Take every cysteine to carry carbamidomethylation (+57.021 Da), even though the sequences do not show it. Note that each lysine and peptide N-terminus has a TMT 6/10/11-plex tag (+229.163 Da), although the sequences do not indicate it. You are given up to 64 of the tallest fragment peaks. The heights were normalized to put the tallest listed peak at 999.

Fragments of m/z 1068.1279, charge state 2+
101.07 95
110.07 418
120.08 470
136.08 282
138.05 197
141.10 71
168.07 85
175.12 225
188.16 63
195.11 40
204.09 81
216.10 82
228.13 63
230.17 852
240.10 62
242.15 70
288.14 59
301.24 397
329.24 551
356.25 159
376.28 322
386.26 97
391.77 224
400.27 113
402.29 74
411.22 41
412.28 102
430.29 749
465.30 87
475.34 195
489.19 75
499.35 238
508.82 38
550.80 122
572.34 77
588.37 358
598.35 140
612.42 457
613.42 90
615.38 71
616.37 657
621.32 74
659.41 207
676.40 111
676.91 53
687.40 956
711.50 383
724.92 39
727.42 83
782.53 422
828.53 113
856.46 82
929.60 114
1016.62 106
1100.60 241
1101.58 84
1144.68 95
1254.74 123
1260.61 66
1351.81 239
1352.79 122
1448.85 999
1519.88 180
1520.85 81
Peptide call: VTWAPPPSIELTNLLVR - 99%
Mods: only the fixed ones | Molecular formula: C97[13C]4H164N23[15N]O26 | Calculated monoisotopic mass: 2134.2353 Da | Precursor mass error: +2.8 ppm | Bond coverage: 8 of 16 | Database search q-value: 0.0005 | Species: Felis catus | Residues whose order the peaks leave open: P7-E10, L11-V16
Peak identities:
| m/z | ion |
|---|---|
| 1448.85 | y13 |
| 687.40 | b4 |
| 230.17 | tag ion |
| 430.29 | b2 |
| 616.37 | b3 |
| 329.24 | b1 |
| 301.24 | a1 |
| 588.37 | a3 |
| 1351.81 | y12 |
| 175.12 | y1 |
| 659.41 | a4 |
| 1519.88 | y14 |
| 598.35 | b3-H2O |
| 1254.74 | y11 |
| 828.53 | y7 |
| 676.40 | y12 2+ |
| 412.28 | b2-H2O |
| 216.10 | internal TN |
| 402.29 | a2 |
| 228.13 | internal NL |
| 288.14 | internal TW |
| 195.11 | internal PP |

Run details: Organism: Felis catus. Sample details: material: serum. The enzyme used for digestion was trypsin. Tandem mass spectra were obtained on Q Exactive.